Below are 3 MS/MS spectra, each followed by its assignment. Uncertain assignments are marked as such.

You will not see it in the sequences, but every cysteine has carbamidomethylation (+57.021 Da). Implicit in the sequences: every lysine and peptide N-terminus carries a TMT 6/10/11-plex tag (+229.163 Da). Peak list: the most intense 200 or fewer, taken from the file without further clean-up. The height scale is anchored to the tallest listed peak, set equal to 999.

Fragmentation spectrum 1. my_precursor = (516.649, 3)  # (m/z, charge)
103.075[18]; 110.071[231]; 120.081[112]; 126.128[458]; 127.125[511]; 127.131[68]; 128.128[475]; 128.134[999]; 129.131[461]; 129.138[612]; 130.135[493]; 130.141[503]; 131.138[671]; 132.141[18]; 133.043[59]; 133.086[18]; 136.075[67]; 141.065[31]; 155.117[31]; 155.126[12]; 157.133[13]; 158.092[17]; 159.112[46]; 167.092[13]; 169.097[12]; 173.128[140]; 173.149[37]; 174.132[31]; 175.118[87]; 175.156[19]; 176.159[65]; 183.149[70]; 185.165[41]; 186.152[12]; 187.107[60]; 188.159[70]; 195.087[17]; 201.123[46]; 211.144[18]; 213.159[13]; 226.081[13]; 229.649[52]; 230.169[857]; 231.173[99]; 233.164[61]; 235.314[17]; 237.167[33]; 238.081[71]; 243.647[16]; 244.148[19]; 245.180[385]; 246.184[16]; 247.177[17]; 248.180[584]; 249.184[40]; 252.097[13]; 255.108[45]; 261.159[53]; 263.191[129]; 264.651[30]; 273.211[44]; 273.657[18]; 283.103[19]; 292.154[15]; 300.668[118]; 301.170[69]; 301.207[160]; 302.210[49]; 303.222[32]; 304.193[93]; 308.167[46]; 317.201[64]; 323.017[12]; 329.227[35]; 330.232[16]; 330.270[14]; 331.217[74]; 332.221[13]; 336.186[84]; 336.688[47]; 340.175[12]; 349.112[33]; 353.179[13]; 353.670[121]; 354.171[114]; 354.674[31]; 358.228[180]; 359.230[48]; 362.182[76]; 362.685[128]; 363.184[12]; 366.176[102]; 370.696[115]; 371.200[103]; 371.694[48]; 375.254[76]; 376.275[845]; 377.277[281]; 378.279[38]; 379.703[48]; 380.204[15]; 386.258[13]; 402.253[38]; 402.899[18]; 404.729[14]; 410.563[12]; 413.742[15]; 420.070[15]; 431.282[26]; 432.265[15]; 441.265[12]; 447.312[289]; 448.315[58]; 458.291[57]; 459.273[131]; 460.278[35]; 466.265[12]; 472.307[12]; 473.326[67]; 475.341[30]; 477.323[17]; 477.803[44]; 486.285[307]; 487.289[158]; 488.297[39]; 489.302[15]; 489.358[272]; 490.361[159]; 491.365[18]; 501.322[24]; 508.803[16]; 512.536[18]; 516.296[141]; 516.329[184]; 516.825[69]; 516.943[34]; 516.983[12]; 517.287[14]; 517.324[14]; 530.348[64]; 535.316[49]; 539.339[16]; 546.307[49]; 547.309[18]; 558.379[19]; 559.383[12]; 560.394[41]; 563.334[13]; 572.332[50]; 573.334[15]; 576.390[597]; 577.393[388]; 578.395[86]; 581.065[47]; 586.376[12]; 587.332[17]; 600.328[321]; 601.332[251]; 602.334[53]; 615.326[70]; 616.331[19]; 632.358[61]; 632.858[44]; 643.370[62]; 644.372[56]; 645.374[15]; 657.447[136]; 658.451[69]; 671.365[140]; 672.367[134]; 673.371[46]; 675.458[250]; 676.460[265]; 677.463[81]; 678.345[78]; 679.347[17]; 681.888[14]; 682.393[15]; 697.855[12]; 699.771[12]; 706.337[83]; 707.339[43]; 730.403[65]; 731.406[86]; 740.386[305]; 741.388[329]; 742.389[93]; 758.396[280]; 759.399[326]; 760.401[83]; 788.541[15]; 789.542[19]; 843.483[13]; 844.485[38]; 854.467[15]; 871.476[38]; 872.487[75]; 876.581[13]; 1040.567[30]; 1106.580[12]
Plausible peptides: {"AGQNASIVSLK at M+2": 0.99}
Modified residues: only the fixed ones
Fragment assignments:
mz,ion
376.275,y(1)
489.358,y(2)
245.180,y(2)^2+
576.390,y(3)
675.458,y(4)
788.541,y(5)
301.207,b(1)
358.228,b(2)
486.285,b(3)
600.328,b(4)
671.365,b(5)
758.396,b(6)
871.476,b(7)
558.379,y(3)-18
657.447,y(4)-18
329.227,y(4)-18^2+
386.258,y(5)-17^2+
740.386,b(6)-18
273.211,a(1)
458.291,a(3)
572.332,a(4)
643.370,a(5)
730.403,a(6)
843.483,a(7)
230.169,whole tag
126.128,reporter
127.125,reporter
127.131,reporter
128.128,reporter
128.134,reporter
129.131,reporter
129.138,reporter
130.135,reporter
130.141,reporter
131.138,reporter
132.141,reporter M+1
231.173,whole tag M+1
302.210,b(1) M+1
359.230,b(2) M+1
377.277,y(1) M+1
378.279,y(1) M+2
487.289,b(3) M+1
488.297,b(3) M+2
489.302,b(3) M+3
490.361,y(2) M+1
491.365,y(2) M+2
559.383,y(3)-18 M+1
573.334,a(4) M+1
577.393,y(3) M+1
578.395,y(3) M+2
601.332,b(4) M+1
602.334,b(4) M+2
644.372,a(5) M+1
645.374,a(5) M+2
658.451,y(4)-18 M+1
672.367,b(5) M+1
673.371,b(5) M+2
676.460,y(4) M+1
677.463,y(4) M+2
731.406,a(6) M+1
741.388,b(6)-18 M+1
742.389,b(6)-18 M+2
759.399,b(6) M+1
760.401,b(6) M+2
789.542,y(5) M+1
844.485,a(7) M+1
872.487,b(7) M+1

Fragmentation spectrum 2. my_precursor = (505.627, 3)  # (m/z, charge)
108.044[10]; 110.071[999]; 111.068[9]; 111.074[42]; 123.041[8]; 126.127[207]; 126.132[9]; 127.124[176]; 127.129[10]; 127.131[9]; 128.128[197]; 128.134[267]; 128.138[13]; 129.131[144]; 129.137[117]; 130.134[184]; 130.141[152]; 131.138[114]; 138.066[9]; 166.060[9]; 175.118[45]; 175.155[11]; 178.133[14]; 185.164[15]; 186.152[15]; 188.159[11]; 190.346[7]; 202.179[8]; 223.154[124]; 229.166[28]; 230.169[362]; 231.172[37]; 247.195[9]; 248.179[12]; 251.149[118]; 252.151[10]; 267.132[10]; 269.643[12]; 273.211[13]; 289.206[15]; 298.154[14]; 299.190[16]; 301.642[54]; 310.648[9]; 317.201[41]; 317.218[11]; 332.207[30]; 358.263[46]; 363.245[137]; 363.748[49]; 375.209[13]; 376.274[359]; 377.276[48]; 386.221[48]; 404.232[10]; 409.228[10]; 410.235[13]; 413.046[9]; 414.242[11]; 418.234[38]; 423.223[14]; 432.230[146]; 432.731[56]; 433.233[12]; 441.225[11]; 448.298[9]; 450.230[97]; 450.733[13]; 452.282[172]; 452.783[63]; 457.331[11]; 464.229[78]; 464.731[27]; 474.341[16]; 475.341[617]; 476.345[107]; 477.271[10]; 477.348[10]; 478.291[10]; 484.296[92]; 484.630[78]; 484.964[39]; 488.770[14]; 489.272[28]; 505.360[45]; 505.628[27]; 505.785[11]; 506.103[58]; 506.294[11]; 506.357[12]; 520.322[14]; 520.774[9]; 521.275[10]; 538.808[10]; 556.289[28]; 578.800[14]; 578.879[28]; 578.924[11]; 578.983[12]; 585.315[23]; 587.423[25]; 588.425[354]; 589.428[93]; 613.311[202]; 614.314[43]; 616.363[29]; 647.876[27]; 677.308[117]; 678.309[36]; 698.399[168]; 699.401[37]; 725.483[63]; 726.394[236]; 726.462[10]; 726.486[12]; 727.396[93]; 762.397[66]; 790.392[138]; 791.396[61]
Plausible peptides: {"SS(-h2o)M(ox)SGLHLVK": 0.65, "SSM(ox)S(-h2o)GLHLVK": 0.15, "S(-h2o)SM(ox)SGLHLVK": 0.05}
Positional isomers that this scan does not fully resolve.
Fragment assignments (top candidate):
mz,ion
376.274,y(1)
475.341,y(2)
588.425,y(3)
725.483,y(4)
363.245,y(4)^2+
448.298,y(6)^2+
317.201,b(1)
386.221,b(2)
677.308,b(5)
790.392,b(6)
464.229,b(7)^2+
520.774,b(8)^2+
358.263,y(1)-18
457.331,y(2)-18
556.289,b(4)-64
613.311,b(5)-64
726.394,b(6)-64
289.206,a(1)
762.397,a(6)
484.296,precursor-64^3+
505.628,precursor^3+
223.154,int. LH-28
251.149,int. LH
110.071,imm(H)
230.169,whole tag
126.127,reporter
126.132,reporter
127.124,reporter
127.129,reporter
127.131,reporter
128.128,reporter
128.134,reporter
128.138,reporter
129.131,reporter
129.137,reporter
130.134,reporter
130.141,reporter
131.138,reporter
111.074,imm(H) M+1
231.172,whole tag M+1
252.151,int. LH M+1
363.748,y(4)^2+ M+1
377.276,y(1) M+1
464.731,b(7)^2+ M+1
476.345,y(2) M+1
477.348,y(2) M+2
484.630,precursor-64^3+ M+1
484.964,precursor-64^3+ M+2
521.275,b(8)^2+ M+1
589.428,y(3) M+1
614.314,b(5)-64 M+1
678.309,b(5) M+1
726.486,y(4) M+1
727.396,b(6)-64 M+1
791.396,b(6) M+1

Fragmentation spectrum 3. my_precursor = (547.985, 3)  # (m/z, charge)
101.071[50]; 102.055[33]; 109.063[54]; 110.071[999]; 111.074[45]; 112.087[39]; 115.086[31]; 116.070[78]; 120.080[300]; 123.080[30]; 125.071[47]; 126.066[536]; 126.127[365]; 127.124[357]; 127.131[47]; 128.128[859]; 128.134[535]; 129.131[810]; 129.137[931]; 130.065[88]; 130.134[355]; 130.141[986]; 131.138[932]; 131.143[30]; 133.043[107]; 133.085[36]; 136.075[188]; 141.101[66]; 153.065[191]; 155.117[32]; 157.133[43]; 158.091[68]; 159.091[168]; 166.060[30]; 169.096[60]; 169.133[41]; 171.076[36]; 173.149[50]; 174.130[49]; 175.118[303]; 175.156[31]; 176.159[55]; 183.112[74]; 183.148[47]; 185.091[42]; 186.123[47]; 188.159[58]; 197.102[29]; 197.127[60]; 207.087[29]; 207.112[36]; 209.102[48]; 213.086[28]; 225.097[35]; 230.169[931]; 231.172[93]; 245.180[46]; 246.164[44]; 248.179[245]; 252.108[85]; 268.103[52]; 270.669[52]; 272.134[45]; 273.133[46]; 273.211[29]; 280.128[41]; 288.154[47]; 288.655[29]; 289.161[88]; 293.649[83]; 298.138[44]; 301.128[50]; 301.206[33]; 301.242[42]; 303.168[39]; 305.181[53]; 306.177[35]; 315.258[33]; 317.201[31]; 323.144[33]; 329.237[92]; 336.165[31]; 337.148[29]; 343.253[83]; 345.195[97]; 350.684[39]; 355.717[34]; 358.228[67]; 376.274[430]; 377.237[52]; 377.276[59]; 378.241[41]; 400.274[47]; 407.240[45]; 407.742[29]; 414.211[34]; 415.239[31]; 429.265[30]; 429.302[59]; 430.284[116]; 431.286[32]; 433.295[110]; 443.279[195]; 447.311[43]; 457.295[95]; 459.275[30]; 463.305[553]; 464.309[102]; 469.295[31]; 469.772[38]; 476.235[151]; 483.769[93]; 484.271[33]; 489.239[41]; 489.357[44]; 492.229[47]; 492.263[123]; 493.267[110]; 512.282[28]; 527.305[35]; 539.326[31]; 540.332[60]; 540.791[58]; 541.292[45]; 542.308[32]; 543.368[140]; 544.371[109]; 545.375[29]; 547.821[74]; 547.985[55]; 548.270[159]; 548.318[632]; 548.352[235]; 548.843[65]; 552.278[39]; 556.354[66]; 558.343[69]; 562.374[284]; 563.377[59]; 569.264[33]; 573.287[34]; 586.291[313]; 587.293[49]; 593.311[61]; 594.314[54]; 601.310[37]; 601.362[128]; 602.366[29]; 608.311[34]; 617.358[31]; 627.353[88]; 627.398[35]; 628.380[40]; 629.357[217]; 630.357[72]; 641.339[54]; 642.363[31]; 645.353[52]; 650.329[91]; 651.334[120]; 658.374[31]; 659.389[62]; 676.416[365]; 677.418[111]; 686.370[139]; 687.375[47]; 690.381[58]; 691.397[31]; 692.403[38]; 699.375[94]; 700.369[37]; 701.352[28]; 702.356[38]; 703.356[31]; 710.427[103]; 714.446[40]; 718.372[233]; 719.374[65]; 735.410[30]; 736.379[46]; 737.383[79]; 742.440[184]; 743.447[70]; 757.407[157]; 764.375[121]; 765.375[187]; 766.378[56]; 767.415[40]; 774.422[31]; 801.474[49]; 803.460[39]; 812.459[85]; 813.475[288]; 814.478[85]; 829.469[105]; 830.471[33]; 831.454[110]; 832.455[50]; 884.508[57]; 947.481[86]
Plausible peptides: {"VNWLAH(ox)NVSK": 0.60, "VNW(ox)LAHNVSK": 0.10}
Positional isomers that this scan does not fully resolve.
Fragment assignments (top candidate):
mz,ion
376.274,y(1)
463.305,y(2)
562.374,y(3)
676.416,y(4)
829.469,y(5)
415.239,y(5)^2+
329.237,b(1)
443.279,b(2)
629.357,b(3)
742.440,b(4)
813.475,b(5)
483.769,b(6)^2+
540.791,b(7)^2+
659.389,y(4)-17
301.242,a(1)
601.362,a(3)
714.446,a(4)
542.308,precursor-17^3+
547.985,precursor^3+
414.211,int. NWL
110.071,imm(H)
159.091,imm(W)
230.169,whole tag
126.127,reporter
127.124,reporter
127.131,reporter
128.128,reporter
128.134,reporter
129.131,reporter
129.137,reporter
130.134,reporter
130.141,reporter
131.138,reporter
131.143,reporter
111.074,imm(H) M+1
231.172,whole tag M+1
377.276,y(1) M+1
464.309,y(2) M+1
484.271,b(6)^2+ M+1
541.292,b(7)^2+ M+1
563.377,y(3) M+1
602.366,a(3) M+1
630.357,b(3) M+1
677.418,y(4) M+1
743.447,b(4) M+1
814.478,b(5) M+1
830.471,y(5) M+1

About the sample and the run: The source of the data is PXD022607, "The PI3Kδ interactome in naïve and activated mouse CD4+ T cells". Taxon: Mus musculus. Conditions of this sample: material: CD4+ T cell blasts; extract: streptavidin affinity purification; mixed: p110δ-AviTag vs control pull-down, unstimulated vs TCR-stimulated. Peptides were produced with trypsin as the protease. Spectra were acquired by HCD fragmentation; the instrument was Q Exactive Plus.